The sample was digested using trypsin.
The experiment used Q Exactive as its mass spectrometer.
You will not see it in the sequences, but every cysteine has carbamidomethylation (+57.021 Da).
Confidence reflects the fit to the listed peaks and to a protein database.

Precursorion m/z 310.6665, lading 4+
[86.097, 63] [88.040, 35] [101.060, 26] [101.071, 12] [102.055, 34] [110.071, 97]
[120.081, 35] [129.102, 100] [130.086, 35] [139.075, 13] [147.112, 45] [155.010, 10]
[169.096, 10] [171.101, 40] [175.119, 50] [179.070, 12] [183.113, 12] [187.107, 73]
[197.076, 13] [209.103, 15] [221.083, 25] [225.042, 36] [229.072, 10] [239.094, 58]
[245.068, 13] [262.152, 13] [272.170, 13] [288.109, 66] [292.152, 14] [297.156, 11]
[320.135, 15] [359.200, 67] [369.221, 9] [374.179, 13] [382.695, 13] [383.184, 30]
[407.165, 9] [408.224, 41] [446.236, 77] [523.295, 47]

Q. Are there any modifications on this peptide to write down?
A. The answer is no.

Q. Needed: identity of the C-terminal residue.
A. It is arginine (R).

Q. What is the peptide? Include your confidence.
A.
1. KTEVQAHSPSR (very high, 99%)

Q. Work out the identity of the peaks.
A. 175.119 [y1]; 262.152 [y2]; 446.236 [y4]; 292.152 [y5++]; 359.200 [b3]; 171.101 [y3-H2O++]; 382.695 [y7-H2O++]; 383.184 [y7-NH3++]; 101.071 [imm Q]; 102.055 [imm E]; 110.071 [imm H]